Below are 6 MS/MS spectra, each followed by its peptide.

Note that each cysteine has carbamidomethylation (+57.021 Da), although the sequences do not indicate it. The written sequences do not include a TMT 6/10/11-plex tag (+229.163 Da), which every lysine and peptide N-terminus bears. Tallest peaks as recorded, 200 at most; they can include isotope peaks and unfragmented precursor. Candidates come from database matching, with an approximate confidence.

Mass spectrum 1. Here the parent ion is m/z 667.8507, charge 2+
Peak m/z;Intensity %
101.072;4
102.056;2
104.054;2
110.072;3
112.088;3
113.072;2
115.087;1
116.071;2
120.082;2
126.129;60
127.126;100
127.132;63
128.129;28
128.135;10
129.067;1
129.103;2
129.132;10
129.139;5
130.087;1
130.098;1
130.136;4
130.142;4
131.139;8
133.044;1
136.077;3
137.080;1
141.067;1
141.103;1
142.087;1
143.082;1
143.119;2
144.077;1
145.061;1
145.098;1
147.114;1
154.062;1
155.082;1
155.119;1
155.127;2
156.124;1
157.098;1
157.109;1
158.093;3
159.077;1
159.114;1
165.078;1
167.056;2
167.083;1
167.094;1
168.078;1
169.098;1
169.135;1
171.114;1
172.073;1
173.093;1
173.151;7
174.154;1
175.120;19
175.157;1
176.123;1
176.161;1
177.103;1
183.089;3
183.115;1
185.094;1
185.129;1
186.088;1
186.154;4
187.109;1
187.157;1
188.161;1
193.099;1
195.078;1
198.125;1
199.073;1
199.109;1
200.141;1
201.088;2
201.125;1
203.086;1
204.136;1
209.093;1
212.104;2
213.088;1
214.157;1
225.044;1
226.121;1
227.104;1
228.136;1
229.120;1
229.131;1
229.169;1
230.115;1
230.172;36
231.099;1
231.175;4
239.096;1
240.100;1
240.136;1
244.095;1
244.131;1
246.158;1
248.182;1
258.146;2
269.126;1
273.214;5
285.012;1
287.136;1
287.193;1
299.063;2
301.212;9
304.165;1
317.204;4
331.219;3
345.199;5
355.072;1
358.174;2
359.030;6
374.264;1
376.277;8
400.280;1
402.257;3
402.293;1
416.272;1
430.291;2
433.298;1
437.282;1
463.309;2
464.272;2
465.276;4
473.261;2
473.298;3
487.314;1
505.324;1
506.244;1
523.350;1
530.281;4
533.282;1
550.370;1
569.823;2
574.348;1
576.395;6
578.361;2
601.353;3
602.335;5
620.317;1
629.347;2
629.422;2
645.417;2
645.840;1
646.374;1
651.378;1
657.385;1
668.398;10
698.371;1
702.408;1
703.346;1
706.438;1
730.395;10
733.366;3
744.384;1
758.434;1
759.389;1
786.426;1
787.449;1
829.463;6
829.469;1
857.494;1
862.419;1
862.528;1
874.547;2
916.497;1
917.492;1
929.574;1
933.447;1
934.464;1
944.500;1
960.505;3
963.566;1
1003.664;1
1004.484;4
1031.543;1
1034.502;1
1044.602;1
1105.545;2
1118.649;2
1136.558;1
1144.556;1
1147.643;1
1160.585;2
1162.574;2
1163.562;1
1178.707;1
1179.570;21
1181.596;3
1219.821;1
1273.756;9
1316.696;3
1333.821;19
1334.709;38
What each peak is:
  175.120 y1 +R
  304.165 y2 +E
  506.244 y4 +MA
  733.366 y6 +QV
  862.419 y7 +E
  933.447 y8 +A
  1004.484 y9 +A
  331.219 b1 +T
  402.257 b2 +A
  473.298 b3 +A
  602.335 b4 +E
  730.395 b5 +Q
  829.463 b6 +V
  960.505 b7 +M
  1031.543 b8 +A
  1160.585 b9 +E
  157.109 y1-H2O
  158.093 y1-NH3
  287.136 y2-NH3
  358.174 y3-NH3
  374.264 a2
  101.072 Imm-Q
  102.056 Imm-E
  104.054 Imm-M
  112.088 Imm-R-NH3
  230.172 intact tag
  126.129 reporter ion
  127.126 reporter ion
  127.132 reporter ion
  128.129 reporter ion
  128.135 reporter ion
  129.132 reporter ion
  129.139 reporter ion
  130.136 reporter ion
  130.142 reporter ion
  131.139 reporter ion
  176.123 y1 isotope
  231.175 intact tag isotope
Peptide call: TAAEQVMAER, confident, 99%
Matched intensity: 57%
Species: Cupriavidus necator

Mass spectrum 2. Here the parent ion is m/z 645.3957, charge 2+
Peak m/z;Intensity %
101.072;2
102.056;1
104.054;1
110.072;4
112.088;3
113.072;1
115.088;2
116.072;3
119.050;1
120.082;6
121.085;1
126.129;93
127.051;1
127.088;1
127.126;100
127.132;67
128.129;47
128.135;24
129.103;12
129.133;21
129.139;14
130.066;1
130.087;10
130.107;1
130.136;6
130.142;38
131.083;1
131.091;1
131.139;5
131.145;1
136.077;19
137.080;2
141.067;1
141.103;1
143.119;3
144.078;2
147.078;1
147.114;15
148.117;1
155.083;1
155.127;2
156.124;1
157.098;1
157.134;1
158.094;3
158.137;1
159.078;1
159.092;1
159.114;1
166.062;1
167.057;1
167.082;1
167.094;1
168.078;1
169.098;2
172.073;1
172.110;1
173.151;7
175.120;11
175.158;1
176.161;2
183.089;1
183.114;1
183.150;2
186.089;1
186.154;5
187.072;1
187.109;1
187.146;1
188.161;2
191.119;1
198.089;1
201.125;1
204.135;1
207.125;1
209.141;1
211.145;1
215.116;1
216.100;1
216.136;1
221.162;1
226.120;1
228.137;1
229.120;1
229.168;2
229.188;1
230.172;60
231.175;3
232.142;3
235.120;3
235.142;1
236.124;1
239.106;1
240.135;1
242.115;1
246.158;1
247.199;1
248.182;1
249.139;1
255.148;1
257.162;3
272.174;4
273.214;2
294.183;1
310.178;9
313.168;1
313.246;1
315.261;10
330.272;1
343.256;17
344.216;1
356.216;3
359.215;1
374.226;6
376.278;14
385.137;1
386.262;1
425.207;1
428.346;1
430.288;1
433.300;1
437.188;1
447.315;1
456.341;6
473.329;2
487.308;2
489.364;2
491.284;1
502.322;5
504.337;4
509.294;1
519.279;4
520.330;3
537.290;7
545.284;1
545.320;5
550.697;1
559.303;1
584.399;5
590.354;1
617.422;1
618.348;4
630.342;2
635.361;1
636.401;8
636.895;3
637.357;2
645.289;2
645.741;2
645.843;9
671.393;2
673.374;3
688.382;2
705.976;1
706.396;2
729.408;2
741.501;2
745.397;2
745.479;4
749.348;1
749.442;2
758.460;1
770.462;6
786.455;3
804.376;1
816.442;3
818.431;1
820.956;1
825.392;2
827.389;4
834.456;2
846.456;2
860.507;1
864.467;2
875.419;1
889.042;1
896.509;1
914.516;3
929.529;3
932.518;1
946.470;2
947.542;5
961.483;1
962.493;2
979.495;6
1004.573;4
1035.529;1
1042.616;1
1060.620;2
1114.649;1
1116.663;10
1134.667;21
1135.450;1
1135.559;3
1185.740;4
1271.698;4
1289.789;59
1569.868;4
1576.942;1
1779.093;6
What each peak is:
  376.278 y1 +K
  504.337 y2 +Q
  617.422 y3 +I
  745.479 y4 +Q
  860.507 y5 +D
  947.542 y6 +S
  343.256 b1 +I
  430.288 b2 +S
  545.320 b3 +D
  673.374 b4 +Q
  786.455 b5 +I
  914.516 b6 +Q
  487.308 y2-NH3
  929.529 y6-H2O
  896.509 b6-H2O
  315.261 a1
  758.460 a5
  1289.789 parent
  101.072 Imm-Q
  230.172 intact tag
  126.129 reporter ion
  127.126 reporter ion
  127.132 reporter ion
  128.129 reporter ion
  128.135 reporter ion
  129.133 reporter ion
  129.139 reporter ion
  130.136 reporter ion
  130.142 reporter ion
  131.139 reporter ion
  131.145 reporter ion
  231.175 intact tag isotope
Peptide call: ISDQIQK, probable, 95%
Matched intensity: 60%
Species: Cupriavidus necator

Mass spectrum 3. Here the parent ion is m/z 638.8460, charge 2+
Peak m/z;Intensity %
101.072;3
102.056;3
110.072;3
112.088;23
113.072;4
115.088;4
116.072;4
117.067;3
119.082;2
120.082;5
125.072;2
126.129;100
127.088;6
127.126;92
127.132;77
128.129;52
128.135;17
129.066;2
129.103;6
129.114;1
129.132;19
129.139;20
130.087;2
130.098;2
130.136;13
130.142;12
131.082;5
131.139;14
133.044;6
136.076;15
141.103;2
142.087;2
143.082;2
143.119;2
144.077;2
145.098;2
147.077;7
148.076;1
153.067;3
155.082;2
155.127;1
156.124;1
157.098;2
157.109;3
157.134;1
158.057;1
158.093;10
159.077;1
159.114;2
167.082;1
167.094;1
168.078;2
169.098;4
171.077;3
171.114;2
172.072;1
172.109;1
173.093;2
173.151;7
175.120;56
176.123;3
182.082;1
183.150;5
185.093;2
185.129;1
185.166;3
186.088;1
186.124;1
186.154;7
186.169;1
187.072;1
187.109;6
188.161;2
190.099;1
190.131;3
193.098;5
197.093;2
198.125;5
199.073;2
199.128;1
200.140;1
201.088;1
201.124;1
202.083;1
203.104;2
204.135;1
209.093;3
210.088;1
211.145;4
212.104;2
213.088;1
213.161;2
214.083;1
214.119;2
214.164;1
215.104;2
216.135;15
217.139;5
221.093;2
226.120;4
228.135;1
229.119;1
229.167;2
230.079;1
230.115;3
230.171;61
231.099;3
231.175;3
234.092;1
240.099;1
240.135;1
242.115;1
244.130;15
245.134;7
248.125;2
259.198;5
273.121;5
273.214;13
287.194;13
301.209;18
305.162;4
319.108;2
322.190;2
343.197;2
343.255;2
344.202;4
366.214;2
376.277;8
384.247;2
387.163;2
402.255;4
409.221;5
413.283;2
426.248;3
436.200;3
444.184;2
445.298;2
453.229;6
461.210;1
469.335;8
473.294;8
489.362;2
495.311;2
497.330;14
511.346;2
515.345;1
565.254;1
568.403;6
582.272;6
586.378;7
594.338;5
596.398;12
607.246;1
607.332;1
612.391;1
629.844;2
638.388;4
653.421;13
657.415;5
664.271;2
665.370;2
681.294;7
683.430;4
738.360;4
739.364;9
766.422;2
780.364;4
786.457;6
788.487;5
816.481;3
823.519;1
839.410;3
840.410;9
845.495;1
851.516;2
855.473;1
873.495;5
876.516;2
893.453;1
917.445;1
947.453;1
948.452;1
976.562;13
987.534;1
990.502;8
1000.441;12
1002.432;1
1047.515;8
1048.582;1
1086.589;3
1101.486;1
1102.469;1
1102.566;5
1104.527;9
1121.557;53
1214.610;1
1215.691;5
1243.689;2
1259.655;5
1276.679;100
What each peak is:
  175.120 y1 +R
  461.210 y4 +GND
  681.294 y6 +GY
  780.364 y7 +V
  893.453 y8 +L
  990.502 y9 +P
  287.194 b1 +G
  384.247 b2 +P
  497.330 b3 +L
  596.398 b4 +V
  653.421 b5 +G
  816.481 b6 +Y
  873.495 b7 +G
  987.534 b8 +N
  1102.566 b9 +D
  157.109 y1-H2O
  158.093 y1-NH3
  273.121 y2-NH3
  387.163 y3-NH3
  444.184 y4-NH3
  607.246 y5-NH3
  664.271 y6-NH3
  259.198 a1
  469.335 a3
  568.403 a4
  788.487 a6
  629.844 parent-H2O++
  1276.679 parent
  112.088 Imm-R-NH3
  129.114 Imm-R
  136.076 Imm-Y
  230.171 intact tag
  126.129 reporter ion
  127.126 reporter ion
  127.132 reporter ion
  128.129 reporter ion
  128.135 reporter ion
  129.132 reporter ion
  129.139 reporter ion
  130.136 reporter ion
  130.142 reporter ion
  131.139 reporter ion
  176.123 y1 isotope
  231.175 intact tag isotope
Peptide call: GPLVGYGNDR, confident, 99%
Matched intensity: 59%

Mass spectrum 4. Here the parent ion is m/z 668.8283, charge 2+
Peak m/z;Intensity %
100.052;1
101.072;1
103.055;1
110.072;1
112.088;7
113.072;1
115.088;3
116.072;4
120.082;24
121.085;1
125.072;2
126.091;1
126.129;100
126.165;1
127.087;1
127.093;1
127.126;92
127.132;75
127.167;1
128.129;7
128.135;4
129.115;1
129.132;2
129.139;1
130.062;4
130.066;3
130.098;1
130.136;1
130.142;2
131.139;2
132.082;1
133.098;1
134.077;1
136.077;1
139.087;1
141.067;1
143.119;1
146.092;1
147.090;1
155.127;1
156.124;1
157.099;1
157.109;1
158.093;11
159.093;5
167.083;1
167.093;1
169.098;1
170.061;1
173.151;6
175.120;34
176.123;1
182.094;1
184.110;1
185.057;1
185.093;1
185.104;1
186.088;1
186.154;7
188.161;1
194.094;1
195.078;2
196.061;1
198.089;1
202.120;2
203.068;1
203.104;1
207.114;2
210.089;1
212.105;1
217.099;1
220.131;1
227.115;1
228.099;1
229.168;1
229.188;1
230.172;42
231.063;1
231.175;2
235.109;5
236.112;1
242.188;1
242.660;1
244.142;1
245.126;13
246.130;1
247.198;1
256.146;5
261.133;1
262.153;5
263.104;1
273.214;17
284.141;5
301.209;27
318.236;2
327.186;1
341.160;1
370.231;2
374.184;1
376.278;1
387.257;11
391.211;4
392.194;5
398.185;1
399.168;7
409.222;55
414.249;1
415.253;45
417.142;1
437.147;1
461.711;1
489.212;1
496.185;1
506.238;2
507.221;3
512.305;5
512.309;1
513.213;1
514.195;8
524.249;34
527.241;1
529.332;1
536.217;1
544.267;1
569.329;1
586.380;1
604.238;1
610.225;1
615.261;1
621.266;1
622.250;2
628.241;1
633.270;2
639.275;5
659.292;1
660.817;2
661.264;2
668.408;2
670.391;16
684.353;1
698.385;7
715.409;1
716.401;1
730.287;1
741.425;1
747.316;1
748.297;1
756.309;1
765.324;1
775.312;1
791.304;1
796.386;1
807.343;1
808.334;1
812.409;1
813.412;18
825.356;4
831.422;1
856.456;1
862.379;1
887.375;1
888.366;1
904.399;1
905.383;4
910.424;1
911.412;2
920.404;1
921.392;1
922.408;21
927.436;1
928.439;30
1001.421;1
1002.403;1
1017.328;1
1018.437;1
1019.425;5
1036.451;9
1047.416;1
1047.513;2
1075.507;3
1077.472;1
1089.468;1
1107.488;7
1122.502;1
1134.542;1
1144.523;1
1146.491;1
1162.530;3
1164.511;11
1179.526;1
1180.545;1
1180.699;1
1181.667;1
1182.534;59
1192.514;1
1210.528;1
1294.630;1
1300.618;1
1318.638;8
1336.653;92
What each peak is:
  175.120 y1 +R
  262.153 y2 +S
  409.222 y3 +F
  524.249 y4 +D
  639.275 y5 +D
  825.356 y6 +W
  922.408 y7 +P
  461.711 y7++
  1036.451 y8 +N
  301.209 b1 +A
  415.253 b2 +N
  512.305 b3 +P
  698.385 b4 +W
  813.412 b5 +D
  928.439 b6 +D
  1075.507 b7 +F
  1162.530 b8 +S
  157.109 y1-H2O
  158.093 y1-NH3
  244.142 y2-H2O
  245.126 y2-NH3
  391.211 y3-H2O
  392.194 y3-NH3
  506.238 y4-H2O
  507.221 y4-NH3
  621.266 y5-H2O
  622.250 y5-NH3
  807.343 y6-H2O
  808.334 y6-NH3
  904.399 y7-H2O
  905.383 y7-NH3
  1018.437 y8-H2O
  1019.425 y8-NH3
  796.386 b5-NH3
  910.424 b6-H2O
  911.412 b6-NH3
  1144.523 b8-H2O
  273.214 a1
  387.257 a2
  670.391 a4
  1047.513 a7
  1134.542 a8
  1336.653 parent
  184.110 int. NP-CO
  203.068 int. DD-CO
  207.114 int. FS-CO
  212.105 int. NP
  217.099 int. FS-H2O
  231.063 int. DD
  235.109 int. FS
  256.146 int. PW-CO
  263.104 int. DF
  284.141 int. PW
  398.185 int. NPW
  399.168 int. PWD
  417.142 int. WDD
  513.213 int. NPWD
  514.195 int. PWDD
  661.264 int. PWDDF
  748.297 int. PWDDFS
  112.088 Imm-R-NH3
  120.082 Imm-F
  129.115 Imm-R
  159.093 Imm-W
  230.172 intact tag
  126.129 reporter ion
  127.126 reporter ion
  127.132 reporter ion
  128.129 reporter ion
  128.135 reporter ion
  129.132 reporter ion
  129.139 reporter ion
  130.136 reporter ion
  130.142 reporter ion
  131.139 reporter ion
  121.085 Imm-F isotope
  176.123 y1 isotope
  231.175 intact tag isotope
  236.112 int. FS isotope
  246.130 y2-NH3 isotope
Peptide call: ANPWDDFSR, confident, 99%
Matched intensity: 83%
Species: Cupriavidus necator

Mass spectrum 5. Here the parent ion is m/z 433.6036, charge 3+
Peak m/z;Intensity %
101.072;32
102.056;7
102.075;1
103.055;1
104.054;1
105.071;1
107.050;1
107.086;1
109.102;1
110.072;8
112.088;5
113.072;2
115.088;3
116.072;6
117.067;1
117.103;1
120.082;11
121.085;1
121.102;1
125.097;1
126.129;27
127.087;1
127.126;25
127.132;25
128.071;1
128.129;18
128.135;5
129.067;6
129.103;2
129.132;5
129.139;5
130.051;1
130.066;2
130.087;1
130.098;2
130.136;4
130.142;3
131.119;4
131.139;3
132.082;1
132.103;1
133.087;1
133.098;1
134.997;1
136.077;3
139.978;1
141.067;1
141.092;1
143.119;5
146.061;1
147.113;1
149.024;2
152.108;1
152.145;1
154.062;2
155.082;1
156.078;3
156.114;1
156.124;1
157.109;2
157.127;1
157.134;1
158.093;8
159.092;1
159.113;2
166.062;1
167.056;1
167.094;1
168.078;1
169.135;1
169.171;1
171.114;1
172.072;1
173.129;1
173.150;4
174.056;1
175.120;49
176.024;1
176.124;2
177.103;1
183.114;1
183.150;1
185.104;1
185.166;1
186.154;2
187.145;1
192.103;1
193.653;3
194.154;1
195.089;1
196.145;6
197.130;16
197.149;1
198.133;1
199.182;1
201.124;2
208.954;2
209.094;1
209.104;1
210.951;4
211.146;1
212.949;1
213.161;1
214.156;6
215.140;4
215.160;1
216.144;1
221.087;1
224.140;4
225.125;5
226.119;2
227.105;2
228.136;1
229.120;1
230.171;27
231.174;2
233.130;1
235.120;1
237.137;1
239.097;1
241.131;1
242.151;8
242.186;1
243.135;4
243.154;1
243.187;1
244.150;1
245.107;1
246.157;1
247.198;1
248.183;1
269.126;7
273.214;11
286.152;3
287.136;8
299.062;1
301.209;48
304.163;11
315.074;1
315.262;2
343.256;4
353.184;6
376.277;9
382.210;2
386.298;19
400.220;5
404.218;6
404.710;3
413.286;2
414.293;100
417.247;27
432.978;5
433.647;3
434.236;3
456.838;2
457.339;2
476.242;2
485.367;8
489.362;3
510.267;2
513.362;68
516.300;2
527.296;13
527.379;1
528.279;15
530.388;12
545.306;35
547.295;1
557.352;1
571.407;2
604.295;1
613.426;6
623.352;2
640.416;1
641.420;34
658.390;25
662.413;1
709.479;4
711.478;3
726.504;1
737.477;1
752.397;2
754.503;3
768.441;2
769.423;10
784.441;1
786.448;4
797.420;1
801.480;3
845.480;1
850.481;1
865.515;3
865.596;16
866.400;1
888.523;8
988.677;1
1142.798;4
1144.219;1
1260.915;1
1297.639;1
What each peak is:
  175.120 y1 +R
  304.163 y2 +E
  417.247 y3 +L
  545.306 y4 +Q
  658.390 y5 +I
  786.448 y6 +Q
  301.209 b1 +A
  414.293 b2 +I
  513.362 b3 +V
  641.420 b4 +Q
  754.503 b5 +I
  157.109 y1-H2O
  158.093 y1-NH3
  286.152 y2-H2O
  287.136 y2-NH3
  400.220 y3-NH3
  527.296 y4-H2O
  528.279 y4-NH3
  768.441 y6-H2O
  769.423 y6-NH3
  737.477 b5-NH3
  273.214 a1
  386.298 a2
  485.367 a3
  613.426 a4
  185.166 int. IV-CO
  213.161 int. IV
  214.156 int. QI-CO
  215.140 int. LE-CO
  225.125 int. LE-H2O
  228.136 int. VQ
  242.151 int. QI
  243.135 int. LE
  101.072 Imm-Q
  102.056 Imm-E
  112.088 Imm-R-NH3
  230.171 intact tag
  126.129 reporter ion
  127.126 reporter ion
  127.132 reporter ion
  128.129 reporter ion
  128.135 reporter ion
  129.132 reporter ion
  129.139 reporter ion
  130.136 reporter ion
  130.142 reporter ion
  131.139 reporter ion
  102.075 Imm-Q isotope
  176.124 y1 isotope
  215.160 int. QI-CO isotope
  216.144 int. LE-CO isotope
  231.174 intact tag isotope
  243.154 int. QI isotope
Peptide call: AIVQIQLER, confident, 99%
Matched intensity: 71%
Species: Cupriavidus necator

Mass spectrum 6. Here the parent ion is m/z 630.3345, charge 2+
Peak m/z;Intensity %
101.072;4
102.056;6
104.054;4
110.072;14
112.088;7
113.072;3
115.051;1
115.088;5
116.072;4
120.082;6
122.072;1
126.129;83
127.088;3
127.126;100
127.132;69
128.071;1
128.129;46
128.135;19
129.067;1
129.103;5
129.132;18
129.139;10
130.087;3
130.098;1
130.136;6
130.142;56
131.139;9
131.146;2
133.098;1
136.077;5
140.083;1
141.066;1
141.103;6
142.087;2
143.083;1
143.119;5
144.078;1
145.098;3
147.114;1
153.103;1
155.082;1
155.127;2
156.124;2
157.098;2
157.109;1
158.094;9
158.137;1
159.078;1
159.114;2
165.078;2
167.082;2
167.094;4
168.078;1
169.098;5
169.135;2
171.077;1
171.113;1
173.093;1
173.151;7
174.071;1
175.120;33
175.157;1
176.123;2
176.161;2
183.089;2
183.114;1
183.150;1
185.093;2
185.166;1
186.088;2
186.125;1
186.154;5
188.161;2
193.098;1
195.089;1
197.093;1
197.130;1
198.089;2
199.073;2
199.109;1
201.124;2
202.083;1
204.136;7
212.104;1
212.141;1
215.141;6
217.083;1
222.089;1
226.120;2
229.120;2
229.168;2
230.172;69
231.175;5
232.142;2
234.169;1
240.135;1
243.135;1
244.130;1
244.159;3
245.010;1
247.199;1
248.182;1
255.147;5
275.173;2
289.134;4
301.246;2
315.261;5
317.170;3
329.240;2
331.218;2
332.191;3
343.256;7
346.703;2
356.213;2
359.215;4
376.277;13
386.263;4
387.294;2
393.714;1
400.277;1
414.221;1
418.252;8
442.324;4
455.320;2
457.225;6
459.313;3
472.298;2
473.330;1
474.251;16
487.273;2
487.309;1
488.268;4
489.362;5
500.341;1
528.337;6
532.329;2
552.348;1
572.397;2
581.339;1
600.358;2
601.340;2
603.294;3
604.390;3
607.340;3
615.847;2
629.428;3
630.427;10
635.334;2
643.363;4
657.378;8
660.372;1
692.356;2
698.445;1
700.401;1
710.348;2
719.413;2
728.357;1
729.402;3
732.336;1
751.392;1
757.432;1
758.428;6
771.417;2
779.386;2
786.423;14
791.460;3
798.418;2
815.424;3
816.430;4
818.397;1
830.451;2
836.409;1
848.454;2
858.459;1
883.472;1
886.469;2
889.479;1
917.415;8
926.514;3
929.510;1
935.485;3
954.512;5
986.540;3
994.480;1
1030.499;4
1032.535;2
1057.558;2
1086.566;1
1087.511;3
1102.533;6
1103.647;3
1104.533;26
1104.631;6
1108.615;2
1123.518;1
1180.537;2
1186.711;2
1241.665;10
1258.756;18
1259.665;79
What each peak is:
  175.120 y1 +R
  474.251 y4 +PAM
  603.294 y5 +E
  732.336 y6 +E
  917.415 y8 +GQ
  343.256 b1 +L
  400.277 b2 +G
  528.337 b3 +Q
  657.378 b4 +E
  786.423 b5 +E
  883.472 b6 +P
  954.512 b7 +A
  157.109 y1-H2O
  158.094 y1-NH3
  289.134 y2-NH3
  457.225 y4-NH3
  315.261 a1
  500.341 a3
  758.428 a5
  926.514 a7
  1259.665 parent
  101.072 Imm-Q
  102.056 Imm-E
  104.054 Imm-M
  112.088 Imm-R-NH3
  230.172 intact tag
  126.129 reporter ion
  127.126 reporter ion
  127.132 reporter ion
  128.129 reporter ion
  128.135 reporter ion
  129.132 reporter ion
  129.139 reporter ion
  130.136 reporter ion
  130.142 reporter ion
  131.139 reporter ion
  131.146 reporter ion
  176.123 y1 isotope
  231.175 intact tag isotope
Peptide call: LGQEEPAMR, probable, 95%
Matched intensity: 63%
Species: Cupriavidus necator

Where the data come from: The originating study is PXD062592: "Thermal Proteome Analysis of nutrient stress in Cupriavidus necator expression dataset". Source organism: Cupriavidus necator H16. The study examines how Cupriavidus necator H16 responds to nitrogen limitation, which induces PHA bioplastic production. Cells were grown 48 h in minimal gluconate medium with full or limited ammonium. They were compared by expression proteomics and by TMT-labelled thermal proteome profiling of intact cells across a heat gradient. The sample was digested using trypsin. Which instrument? Q Exactive. Peaks come from MaxQuant's processed lists, in which most multiply charged fragments are given as 1+.